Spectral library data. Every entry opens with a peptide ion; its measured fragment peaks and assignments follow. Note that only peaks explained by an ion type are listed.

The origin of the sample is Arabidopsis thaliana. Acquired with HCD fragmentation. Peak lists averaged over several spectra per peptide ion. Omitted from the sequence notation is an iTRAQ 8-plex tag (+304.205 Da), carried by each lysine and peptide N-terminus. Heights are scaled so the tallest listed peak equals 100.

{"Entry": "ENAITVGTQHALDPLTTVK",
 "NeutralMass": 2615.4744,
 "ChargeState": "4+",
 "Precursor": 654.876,
 "data": [[110.071,98,"immonium H"],[173.128,27,"internal TV-CO"],[185.091,13,"internal TT-H2O"],[201.122,11,"internal TV"],[203.102,14,"internal TT"],[209.103,17,"internal HA"],[305.207,13,"intact tag"],[434.252,27,"b(1)"],[437.213,21,"internal HALD"],[451.315,100,"y(1)"],[548.294,49,"b(2)"],[550.386,19,"y(2)"],[591.339,14,"a(3)"],[619.331,71,"b(3)"],[678.362,24,"b(10)++"],[713.882,17,"b(11)++"],[732.412,30,"b(4)"],[815.455,17,"b(5)-H2O"],[827.934,33,"b(13)++"],[833.461,16,"b(5)"],[932.529,9,"b(6)"]]}
Probability: 99%

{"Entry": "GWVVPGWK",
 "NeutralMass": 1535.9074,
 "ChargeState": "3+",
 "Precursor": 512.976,
 "data": [[159.092,89,"immonium W"],[305.210,20,"intact tag"],[362.232,75,"b(1)"],[451.315,100,"y(1)"],[452.312,15,"y(1) isotope"],[520.316,84,"a(2)"],[548.311,98,"b(2)"],[619.381,16,"a(3)"],[637.398,15,"y(2)"],[647.378,48,"b(3)"],[694.416,19,"y(3)"],[746.448,12,"b(4)"],[791.470,20,"y(4)"]]}
Probability: 99%

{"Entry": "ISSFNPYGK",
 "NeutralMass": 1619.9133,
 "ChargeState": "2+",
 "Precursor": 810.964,
 "data": [[305.211,39,"intact tag"],[390.298,25,"a(1)"],[418.293,100,"b(1)"],[451.314,43,"y(1)"],[505.321,26,"b(2)"],[508.336,36,"y(2)"],[574.346,24,"b(3)-H2O"],[592.353,39,"b(3)"],[768.455,47,"y(4)"],[853.469,58,"b(5)"]]}
Probability: 99%